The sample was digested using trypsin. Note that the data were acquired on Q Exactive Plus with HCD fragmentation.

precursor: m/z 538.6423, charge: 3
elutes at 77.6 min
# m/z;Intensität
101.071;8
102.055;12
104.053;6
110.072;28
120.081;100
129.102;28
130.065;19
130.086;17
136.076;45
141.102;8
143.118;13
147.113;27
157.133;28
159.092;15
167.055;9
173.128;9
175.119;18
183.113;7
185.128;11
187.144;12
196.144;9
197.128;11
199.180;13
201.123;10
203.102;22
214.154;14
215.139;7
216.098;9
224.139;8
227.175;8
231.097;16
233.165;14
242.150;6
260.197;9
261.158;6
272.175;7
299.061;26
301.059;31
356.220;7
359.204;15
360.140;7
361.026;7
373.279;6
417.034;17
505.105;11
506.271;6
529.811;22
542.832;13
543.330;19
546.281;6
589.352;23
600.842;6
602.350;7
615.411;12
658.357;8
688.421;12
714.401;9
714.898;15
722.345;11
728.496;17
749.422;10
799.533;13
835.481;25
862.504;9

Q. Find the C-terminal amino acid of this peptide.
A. Lysine [K].

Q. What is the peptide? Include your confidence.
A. TEEVNK(gg)ALLELIK - secure

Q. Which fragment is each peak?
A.
102.055,E immonium
129.102,y1-H2O
130.086,y1-NH3
147.113,y1
187.144,y3++
203.102,a2
231.097,b2
260.197,y2
360.140,b3
373.279,y3
615.411,y5
728.496,y6
799.533,y7

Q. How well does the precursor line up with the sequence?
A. Compared with the calculated m/z (538.6418), the error amounts to +0.9 ppm.

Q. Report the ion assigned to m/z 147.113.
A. The peak at m/z 147.113 comes from y1, that is, the last residue (K), charge 1+.

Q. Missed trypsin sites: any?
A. Zero missed sites.

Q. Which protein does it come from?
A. Alpha/beta-Hydrolases superfamily protein (MNB8.11, Q9LVU7), residues 342 to 354 (not unique: other genes encoding it, 4).